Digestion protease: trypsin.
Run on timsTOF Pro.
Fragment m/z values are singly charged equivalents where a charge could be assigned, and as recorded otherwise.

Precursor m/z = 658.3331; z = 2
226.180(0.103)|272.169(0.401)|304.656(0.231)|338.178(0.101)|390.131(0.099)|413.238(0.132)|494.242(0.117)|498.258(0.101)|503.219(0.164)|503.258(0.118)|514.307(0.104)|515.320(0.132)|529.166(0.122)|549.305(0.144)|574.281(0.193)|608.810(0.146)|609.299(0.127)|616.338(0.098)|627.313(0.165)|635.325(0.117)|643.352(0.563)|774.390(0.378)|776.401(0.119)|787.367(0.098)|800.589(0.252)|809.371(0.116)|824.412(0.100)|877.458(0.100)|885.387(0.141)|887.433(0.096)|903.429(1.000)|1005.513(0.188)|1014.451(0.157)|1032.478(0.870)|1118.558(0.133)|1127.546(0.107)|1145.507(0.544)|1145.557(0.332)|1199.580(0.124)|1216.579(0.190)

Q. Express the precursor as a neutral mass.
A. Evaluating 2 × (m/z − 1.00728) gives 1314.652 Da.

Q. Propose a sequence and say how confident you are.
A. VALEEMENKPR, probability 99%

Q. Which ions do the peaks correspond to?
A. y2 272.169 | int(EEM) 390.131 | b4 413.238 | int(LEEM) 503.219 | y4 514.307 | y10(2+) 608.810 | y5 643.352 | y6 774.390 | y7 903.429 | y8-H2O 1014.451 | y8 1032.478 | y9-H2O 1127.546 | y9 1145.557 | y10-NH3 1199.580 | y10 1216.579

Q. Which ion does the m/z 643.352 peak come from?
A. The signal at m/z 643.352 corresponds to y5, namely the last 5 residues (ENKPR), charge 1+.

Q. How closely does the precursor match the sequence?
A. The error is -6.5 ppm relative to the theoretical m/z of 658.3374.

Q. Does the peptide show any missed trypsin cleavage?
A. It has none.

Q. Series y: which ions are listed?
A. y2, y4, y5, y6, y7, y8, y9 and y10.